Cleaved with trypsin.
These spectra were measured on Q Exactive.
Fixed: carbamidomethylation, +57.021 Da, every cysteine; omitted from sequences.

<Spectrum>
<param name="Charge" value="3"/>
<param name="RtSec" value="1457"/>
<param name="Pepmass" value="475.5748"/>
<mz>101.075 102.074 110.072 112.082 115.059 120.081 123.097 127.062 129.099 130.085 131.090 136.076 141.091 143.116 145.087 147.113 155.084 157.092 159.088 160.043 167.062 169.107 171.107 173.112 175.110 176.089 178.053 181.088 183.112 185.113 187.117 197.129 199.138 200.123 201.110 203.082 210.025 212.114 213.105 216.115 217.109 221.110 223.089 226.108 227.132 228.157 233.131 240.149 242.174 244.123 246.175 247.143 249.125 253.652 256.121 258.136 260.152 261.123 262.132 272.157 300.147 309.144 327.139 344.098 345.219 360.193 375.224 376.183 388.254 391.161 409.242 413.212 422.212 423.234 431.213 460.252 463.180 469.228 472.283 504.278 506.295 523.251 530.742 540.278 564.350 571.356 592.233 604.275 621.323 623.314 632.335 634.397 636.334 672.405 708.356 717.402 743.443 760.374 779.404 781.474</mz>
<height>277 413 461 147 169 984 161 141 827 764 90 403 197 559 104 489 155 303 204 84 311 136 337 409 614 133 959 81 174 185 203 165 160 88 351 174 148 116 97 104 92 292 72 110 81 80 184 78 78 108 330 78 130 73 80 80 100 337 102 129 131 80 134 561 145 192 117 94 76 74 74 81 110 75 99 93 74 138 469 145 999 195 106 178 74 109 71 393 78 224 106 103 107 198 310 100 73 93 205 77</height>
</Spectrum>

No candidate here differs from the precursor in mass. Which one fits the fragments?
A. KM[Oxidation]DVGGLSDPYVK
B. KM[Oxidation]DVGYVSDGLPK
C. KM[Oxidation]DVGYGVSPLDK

Candidate A. Matched b and y ions per candidate: 8 for A, 2 for B and 4 for C.

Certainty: 99%
Assigned peaks: 147.113 is y1 | 409.242 is y3 | 506.295 is y4 | 253.652 is y4(2+) | 621.323 is y5 | 708.356 is y6 | 391.161 is b3 | 604.275 is b6 | 130.085 is y1-NH3 | 540.278 is b6-CH4SO | 136.076 is imm(Y)